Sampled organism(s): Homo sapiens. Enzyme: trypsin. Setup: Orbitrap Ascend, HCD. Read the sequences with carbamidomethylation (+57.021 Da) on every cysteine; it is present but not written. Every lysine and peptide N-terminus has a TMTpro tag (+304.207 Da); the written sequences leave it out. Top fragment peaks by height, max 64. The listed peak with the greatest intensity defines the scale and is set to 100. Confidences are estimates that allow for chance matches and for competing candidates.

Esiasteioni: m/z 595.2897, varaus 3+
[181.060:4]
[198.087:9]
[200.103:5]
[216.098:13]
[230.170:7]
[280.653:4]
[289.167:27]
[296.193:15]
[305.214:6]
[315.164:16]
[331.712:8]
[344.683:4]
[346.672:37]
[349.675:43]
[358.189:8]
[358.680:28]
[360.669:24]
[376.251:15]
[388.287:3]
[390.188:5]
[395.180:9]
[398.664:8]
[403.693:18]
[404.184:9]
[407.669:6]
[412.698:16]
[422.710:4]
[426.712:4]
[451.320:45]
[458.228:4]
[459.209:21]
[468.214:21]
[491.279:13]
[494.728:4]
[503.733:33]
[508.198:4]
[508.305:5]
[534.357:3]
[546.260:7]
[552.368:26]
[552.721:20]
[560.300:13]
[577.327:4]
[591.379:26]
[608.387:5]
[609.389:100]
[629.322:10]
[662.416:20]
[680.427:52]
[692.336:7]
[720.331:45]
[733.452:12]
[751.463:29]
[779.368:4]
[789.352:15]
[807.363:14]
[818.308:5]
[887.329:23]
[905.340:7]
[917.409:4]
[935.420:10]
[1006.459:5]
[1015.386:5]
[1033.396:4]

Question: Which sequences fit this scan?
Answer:
#1 ADS(+79.97)CSQAAGTK 0.99

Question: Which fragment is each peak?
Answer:
198.087 internal-SQ-H2O
200.103 internal-QA
216.098 internal-SQ
296.193 y3-H2O++
305.214 cleaved tag
331.712 y4-H2O++
376.251 b1
451.320 y1
491.279 b2
534.357 y2-H2O
552.368 y2
560.300 b3-H3PO4
591.379 y3-H2O
609.389 y3
662.416 y4-H2O
680.427 y4
720.331 b4-H3PO4
733.452 y5-H2O
751.463 y5
807.363 b5-H3PO4
818.308 b4
887.329 b5-H2O
905.340 b5
935.420 b6-H3PO4
1006.459 b7-H3PO4
1015.386 b6-H2O
1033.396 b6

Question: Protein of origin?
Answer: Splicing factor, arginine/serine-rich 19 (SCAF1, Q9H7N4), residues 947 to 957.

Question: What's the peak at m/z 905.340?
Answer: That's b5 at m/z 905.340, in other words the first 5 residues (ADSCS), charge 1+.